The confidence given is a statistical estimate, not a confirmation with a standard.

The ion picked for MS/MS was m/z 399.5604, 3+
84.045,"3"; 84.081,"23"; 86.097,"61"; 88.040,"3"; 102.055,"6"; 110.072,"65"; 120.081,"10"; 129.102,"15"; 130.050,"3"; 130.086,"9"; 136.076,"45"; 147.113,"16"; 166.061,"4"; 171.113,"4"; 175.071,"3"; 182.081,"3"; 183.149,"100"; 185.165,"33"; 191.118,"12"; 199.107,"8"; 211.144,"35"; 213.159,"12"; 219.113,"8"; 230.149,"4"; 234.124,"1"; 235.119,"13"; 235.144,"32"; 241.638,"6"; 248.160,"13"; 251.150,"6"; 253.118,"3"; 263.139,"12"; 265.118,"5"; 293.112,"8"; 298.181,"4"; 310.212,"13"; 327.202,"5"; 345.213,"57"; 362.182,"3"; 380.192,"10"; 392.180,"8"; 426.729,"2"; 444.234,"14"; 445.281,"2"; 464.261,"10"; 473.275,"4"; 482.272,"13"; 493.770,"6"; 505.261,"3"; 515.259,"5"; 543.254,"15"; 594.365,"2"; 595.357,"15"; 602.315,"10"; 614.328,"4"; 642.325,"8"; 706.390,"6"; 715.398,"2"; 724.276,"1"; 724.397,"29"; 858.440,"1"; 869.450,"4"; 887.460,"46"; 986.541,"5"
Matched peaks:
147.113 → y1
248.160 → y2
345.213 → y3
482.272 → y4
241.638 → y4²⁺
595.357 → y5
298.181 → y5²⁺
724.397 → y6
887.460 → y7
444.234 → y7²⁺
493.770 → y8²⁺
211.144 → b2
310.212 → b3
473.275 → b4
602.315 → b5
715.398 → b6
426.729 → b7²⁺
129.102 → y1-H2O
130.086 → y1-NH3
230.149 → y2-H2O
327.202 → y3-H2O
464.261 → y4-H2O
706.390 → y6-H2O
869.450 → y7-H2O
183.149 → a2
445.281 → a4
171.113 → internal-PT-CO
185.165 → internal-IV-CO
199.107 → internal-PT
213.159 → internal-IV
235.119 → internal-HP
235.144 → internal-VY-CO
251.150 → internal-IH
263.139 → internal-VY
265.118 → internal-YE-CO
293.112 → internal-YE
362.182 → internal-EIH-H2O
380.192 → internal-EIH
392.180 → internal-VYE
505.261 → internal-IVYE
543.254 → internal-YEIH
84.045 → imm E-H2O
84.081 → imm K-NH3
86.097 → imm L/I
102.055 → imm E
110.072 → imm H
136.076 → imm Y
Plausible peptides:
- PIVYEIHPTK (prob. 0.99)
Theoretical neutral mass: 1195.6601 Da
Mass error: -0.6 ppm
Species: Homo sapiens
Precursor neutral mass: 1195.659 Da
Order not shown by the fragments: P1-I2

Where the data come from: The sample is from Homo sapiens. MS/MS fragmentation: HCD.